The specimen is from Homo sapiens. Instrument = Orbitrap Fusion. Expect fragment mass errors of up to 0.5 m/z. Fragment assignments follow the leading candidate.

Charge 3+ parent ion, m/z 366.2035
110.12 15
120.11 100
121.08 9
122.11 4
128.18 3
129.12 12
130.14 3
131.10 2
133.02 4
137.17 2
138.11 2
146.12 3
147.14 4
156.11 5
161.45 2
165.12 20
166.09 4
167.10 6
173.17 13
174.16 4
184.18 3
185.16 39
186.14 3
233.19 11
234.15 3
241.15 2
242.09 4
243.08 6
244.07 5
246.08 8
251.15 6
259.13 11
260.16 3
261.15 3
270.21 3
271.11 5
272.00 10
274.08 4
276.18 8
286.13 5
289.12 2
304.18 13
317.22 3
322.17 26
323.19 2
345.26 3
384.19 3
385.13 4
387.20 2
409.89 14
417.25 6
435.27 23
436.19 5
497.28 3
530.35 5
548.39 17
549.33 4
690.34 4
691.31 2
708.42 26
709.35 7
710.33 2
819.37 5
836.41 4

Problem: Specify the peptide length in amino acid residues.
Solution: Its length is 8 residues.

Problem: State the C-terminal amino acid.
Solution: Arginine, i.e. R.

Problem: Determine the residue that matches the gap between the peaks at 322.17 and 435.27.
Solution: With a residue mass of 113.08, leucine or isoleucine (L/I) matches the gap of 113.10.

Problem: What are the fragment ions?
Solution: 185.16 -> y1 +R[Label:13C(6)15N(4)], 322.17 -> y2 +H, 435.27 -> y3 +L, 548.39 -> y4 +L, 708.42 -> y5 +C[Carbamidomethyl], 836.41 -> y6 +Q, 167.10 -> y1-H2O, 304.18 -> y2-H2O, 417.25 -> y3-H2O, 233.19 -> a2, 110.12 -> Imm-H, 120.11 -> Imm-F, 436.19 -> y3 iso1, 709.35 -> y5 iso1

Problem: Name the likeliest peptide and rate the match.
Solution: LFQC[Carbamidomethyl]LLHR[Label:13C(6)15N(4)]
ID confidence: high, 99%